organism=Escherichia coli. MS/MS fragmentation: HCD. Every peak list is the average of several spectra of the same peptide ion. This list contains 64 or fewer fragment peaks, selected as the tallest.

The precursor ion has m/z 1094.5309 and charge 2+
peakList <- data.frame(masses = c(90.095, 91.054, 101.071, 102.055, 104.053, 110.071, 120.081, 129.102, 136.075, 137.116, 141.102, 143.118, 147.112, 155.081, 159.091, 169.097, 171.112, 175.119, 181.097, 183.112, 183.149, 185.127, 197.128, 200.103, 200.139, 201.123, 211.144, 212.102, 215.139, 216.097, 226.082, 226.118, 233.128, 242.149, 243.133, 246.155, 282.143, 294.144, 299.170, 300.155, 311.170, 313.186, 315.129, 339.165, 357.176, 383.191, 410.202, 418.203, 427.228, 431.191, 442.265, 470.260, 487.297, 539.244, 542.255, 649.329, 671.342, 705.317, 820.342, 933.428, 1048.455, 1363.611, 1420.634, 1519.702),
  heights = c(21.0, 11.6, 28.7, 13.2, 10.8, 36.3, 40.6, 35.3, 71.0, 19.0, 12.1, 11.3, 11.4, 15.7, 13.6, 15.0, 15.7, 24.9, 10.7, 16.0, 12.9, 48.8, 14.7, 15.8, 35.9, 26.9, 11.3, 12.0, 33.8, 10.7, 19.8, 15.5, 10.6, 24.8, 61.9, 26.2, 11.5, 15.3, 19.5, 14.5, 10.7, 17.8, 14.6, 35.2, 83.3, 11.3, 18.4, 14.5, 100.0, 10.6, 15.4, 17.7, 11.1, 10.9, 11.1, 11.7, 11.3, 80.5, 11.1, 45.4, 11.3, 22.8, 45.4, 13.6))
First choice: LENLQAVGPAFDLDYDQNR[Label:13C(6)15N(4)] (prob. 0.99)
Monoisotopic mass: 2187.0472 Da
Share of listed intensity explained: 66%
Backbone bonds with an ion: 14 of 18
Protein match: ECA polysaccharide chain length modulation protein (wzzE, P0AG00)
Residues: 268-286
Peak labels: {"101.071": "Q immonium", "102.055": "E immonium", "120.081": "F immonium", "136.075": "Y immonium", "141.102": "PA-CO internal", "143.118": "AV-CO internal", "155.081": "GP internal", "169.097": "PA internal", "171.112": "AV internal", "185.127": "y1", "200.103": "QA internal", "215.139": "a2", "226.118": "GPA internal", "242.149": "LQ internal", "243.133": "b2", "282.143": "y2-NH3", "299.170": "y2", "313.186": "LQA internal", "339.165": "b3-H2O", "357.176": "b3", "410.202": "y3-NH3", "427.228": "y3", "431.191": "PAFD internal", "442.265": "a4", "470.260": "b4", "542.255": "y4", "705.317": "y5", "820.342": "y6", "933.428": "y7", "1048.455": "y8", "1363.611": "y11", "1420.634": "y12", "1519.702": "y13"}